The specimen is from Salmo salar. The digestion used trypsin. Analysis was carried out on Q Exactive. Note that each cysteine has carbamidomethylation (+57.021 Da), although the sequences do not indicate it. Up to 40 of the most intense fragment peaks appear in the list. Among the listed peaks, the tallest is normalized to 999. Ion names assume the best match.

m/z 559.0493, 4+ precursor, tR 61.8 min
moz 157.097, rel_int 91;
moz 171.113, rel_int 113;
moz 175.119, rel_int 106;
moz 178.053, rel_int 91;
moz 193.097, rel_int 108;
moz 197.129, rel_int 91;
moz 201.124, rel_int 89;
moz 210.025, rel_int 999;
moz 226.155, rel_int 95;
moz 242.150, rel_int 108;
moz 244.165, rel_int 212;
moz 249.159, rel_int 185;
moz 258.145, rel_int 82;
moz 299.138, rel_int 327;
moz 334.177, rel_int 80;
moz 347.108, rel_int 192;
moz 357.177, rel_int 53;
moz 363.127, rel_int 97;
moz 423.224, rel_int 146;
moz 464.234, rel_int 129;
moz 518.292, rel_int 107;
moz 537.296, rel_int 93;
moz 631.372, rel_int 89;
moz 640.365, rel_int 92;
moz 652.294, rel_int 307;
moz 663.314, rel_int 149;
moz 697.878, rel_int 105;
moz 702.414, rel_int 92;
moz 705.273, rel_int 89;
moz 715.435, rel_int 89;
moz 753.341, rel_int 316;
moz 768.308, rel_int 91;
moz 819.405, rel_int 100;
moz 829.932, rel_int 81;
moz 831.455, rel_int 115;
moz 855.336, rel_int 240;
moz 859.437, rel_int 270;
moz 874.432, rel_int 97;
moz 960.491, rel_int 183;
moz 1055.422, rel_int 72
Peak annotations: y2 = 244.165, y6 = 715.435, y11(2+) = 640.365, y12(2+) = 697.878, y14(2+) = 829.932, b2 = 171.113, b3 = 334.177, y2-H2O = 226.155
Possible peptides:
1. AVYLQYTDATYTKEITKPK: strong, 90%
Chemical formula: C103H161N23O32 | Error: +0.1 ppm | Intensity explained: 14% | Bond coverage: 7 of 18 | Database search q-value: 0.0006 | From protein: ferroxidase (cp, A0A1S3KL83) | Location: 73-91 | Protein's organism: Salmo salar | Precursor neutral mass: 2232.168 Da